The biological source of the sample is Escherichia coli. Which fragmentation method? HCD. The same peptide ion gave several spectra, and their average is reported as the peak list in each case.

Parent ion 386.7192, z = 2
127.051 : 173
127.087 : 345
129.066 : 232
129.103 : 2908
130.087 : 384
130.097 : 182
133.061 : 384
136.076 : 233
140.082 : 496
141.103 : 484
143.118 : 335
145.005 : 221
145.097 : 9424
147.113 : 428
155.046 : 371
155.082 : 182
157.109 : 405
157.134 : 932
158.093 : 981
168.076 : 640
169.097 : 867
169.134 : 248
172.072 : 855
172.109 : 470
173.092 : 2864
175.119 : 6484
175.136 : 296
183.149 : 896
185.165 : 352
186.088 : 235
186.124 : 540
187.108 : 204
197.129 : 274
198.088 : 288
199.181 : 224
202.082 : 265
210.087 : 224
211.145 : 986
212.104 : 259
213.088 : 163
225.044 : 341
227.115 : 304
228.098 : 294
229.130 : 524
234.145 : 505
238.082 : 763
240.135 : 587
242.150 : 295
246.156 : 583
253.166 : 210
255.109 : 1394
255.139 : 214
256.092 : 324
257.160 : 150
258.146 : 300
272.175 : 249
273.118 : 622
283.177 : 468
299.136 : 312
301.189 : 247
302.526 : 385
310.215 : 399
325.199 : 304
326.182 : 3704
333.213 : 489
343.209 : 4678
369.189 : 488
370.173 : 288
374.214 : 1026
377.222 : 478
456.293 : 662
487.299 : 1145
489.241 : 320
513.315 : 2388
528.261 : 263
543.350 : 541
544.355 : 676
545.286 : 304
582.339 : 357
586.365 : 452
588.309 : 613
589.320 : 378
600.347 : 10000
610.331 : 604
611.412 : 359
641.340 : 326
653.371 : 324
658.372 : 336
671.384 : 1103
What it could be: {"TASGLPAR": "high"}
Calculated mass: 771.4239 Da
Cleavages seen: 7 of 7
Stretches of unproven order: none
Assigned peaks: 141.103 (internal PA-CO), 145.097 (a2), 155.082 (b2-H2O), 157.109 (y1-H2O), 158.093 (y1-NH3), 169.097 (internal PA), 173.092 (b2), 175.119 (y1), 183.149 (internal LP-CO), 211.145 (internal LP), 229.130 (y2-NH3), 240.135 (internal SGL-H2O), 246.156 (y2), 257.160 (y5^2), 258.146 (internal SGL), 299.136 (b4-H2O), 325.199 (y3-H2O), 326.182 (y3-NH3), 343.209 (y3), 456.293 (y4), 513.315 (y5), 582.339 (y6-H2O), 600.347 (y6), 653.371 (y7-H2O), 671.384 (y7)